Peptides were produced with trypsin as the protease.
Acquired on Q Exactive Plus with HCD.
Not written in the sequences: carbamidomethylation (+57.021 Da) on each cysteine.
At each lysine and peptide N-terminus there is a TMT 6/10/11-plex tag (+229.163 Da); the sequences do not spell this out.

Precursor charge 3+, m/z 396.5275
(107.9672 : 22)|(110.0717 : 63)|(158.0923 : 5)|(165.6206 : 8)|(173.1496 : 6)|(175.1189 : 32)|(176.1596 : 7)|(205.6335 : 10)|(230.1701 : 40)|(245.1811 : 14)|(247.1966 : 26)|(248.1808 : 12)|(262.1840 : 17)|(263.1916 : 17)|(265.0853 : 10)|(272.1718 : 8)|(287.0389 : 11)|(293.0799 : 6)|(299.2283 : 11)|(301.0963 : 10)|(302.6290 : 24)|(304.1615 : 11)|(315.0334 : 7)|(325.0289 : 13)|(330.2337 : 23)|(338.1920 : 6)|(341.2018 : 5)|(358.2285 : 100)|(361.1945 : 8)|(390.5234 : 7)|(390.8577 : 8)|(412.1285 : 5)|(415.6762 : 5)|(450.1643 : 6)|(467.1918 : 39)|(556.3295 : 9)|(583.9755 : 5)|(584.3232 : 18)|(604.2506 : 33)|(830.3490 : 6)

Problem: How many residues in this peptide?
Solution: The peptide has 7 residues.

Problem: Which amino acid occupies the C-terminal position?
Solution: Arginine [R].

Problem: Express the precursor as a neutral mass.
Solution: 1186.561 Da, i.e. (m/z − 1.00728) × 3.

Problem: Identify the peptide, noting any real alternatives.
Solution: QPEHM(diox)ER
Confidence in the match: fairly confident, 90%

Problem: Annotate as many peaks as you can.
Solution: 358.2285: b1 | 110.0717: imm. H | 230.1701: intact tag | 467.1918: y3 | 604.2506: y4 | 175.1189: y1 | 302.6290: y4^2 | 330.2337: a1 | 584.3232: b3 | 304.1615: y2 | 265.0853: internal M(diox)E-28 | 301.0963: internal HM(diox) | 556.3295: a3 | 361.1945: b4^2 | 390.8577: p-18^3 M+1 | 390.5234: p-18^3 | 830.3490: y6 | 293.0799: internal M(diox)E | 450.1643: y3-17 | 158.0923: y1-17 | 415.6762: y6^2

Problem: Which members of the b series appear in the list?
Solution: b1, b3 and b4.